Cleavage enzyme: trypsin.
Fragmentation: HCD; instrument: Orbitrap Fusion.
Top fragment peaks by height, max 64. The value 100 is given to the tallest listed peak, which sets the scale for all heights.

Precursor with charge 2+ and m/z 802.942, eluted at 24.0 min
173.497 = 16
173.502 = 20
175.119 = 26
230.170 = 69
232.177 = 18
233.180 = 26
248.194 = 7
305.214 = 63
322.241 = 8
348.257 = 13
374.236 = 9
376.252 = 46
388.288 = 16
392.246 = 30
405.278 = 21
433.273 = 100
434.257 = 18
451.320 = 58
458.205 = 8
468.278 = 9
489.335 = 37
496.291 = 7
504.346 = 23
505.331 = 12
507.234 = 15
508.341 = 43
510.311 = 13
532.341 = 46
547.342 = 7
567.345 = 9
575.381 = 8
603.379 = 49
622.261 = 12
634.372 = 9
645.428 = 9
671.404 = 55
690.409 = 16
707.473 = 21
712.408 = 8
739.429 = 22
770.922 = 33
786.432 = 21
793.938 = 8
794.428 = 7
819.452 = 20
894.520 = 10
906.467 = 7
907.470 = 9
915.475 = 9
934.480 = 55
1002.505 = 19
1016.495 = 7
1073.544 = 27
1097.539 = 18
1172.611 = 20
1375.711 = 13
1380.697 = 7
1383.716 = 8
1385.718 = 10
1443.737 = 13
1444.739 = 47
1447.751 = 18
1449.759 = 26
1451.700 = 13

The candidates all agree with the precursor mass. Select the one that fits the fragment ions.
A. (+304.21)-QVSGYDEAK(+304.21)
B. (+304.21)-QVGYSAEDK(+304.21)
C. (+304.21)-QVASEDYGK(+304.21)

C - (+304.21)-QVASEDYGK(+304.21). Match counts for b and y ions: 5 for A, 5 for B and 15 for C.

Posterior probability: 99%
Fragment annotation: {"451.320": "y1 +K(+304.21)", "508.341": "y2 +G", "671.404": "y3 +Y", "786.432": "y4 +D", "915.475": "y5 +E", "1002.505": "y6 +S", "1073.544": "y7 +A", "1172.611": "y8 +V", "433.273": "b1 +(+304.21)-Q", "532.341": "b2 +V", "603.379": "b3 +A", "690.409": "b4 +S", "819.452": "b5 +E", "934.480": "b6 +D", "1097.539": "b7 +Y", "405.278": "a1", "504.346": "a2", "575.381": "a3", "793.938": "prec-H2O(2+)", "794.428": "prec-NH3(2+)", "305.214": "intact tag"}